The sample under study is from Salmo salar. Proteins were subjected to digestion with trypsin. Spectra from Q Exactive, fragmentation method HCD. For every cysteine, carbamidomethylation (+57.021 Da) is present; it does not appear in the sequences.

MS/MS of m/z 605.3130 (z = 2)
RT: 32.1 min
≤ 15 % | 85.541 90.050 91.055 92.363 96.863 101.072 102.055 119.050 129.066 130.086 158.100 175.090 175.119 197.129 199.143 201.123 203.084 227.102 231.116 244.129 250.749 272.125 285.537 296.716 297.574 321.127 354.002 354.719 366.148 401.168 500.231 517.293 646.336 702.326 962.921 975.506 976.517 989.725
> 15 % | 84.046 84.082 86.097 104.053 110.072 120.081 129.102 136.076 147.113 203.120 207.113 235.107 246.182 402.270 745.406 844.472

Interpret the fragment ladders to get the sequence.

The precursor m/z of 605.3130 at charge 2+ translates to a neutral mass of 1208.611 Da.

y-ion ladder, read starting at the C-terminus, from H2O plus a proton (19.018):
y1 147.113: +128.095 = K
y2 246.182: +99.069 = V
y? 402.270: +156.088 = possibly R, or G + V (order not shown)
y? 517.293: +115.023 = D
y? 646.336: +129.043 = E
y? 745.406: +99.070 = V
y? 844.472: +99.066 = V
y? 975.506: +131.034 = M
Gap from the last y ion to MH+: 234.11 = possibly A + Y, or F + S, or H + P (order not shown)

b ladder, read from the N-terminal end, beginning with a proton (1.007):
b2 235.107: +234.100 = possibly A + Y, or F + S, or H + P (order not shown)
b3 366.148: +131.041 = M

These singly charged ions give only part of the sequence: <gap 234.100>MVVED<gap 156.088>VK.

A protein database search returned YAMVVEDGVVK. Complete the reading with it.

234.100 Da is YA, whose residues add up to 234.100.
156.088 Da is GV, whose residues add up to 156.090.
Its calculated mass is 1208.611 Da, and the precursor gives 1208.611.

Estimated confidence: very strong, 99%
Peak identities: 147.113 = y1 | 246.182 = y2 | 402.270 = y4 | 517.293 = y5 | 646.336 = y6 | 745.406 = y7 | 844.472 = y8 | 975.506 = y9 | 235.107 = b2 | 366.148 = b3 | 129.102 = y1-H2O | 130.086 = y1-NH3 | 207.113 = a2 | 175.090 = int AM-CO | 199.143 = int VV | 203.084 = int AM | 203.120 = int MV-CO | 231.116 = int MV | 272.125 = int DGV | 401.168 = int VEDG | 84.046 = imm. E-H2O | 84.082 = imm. K-NH3 | 102.055 = imm. E | 104.053 = imm. M | 136.076 = imm. Y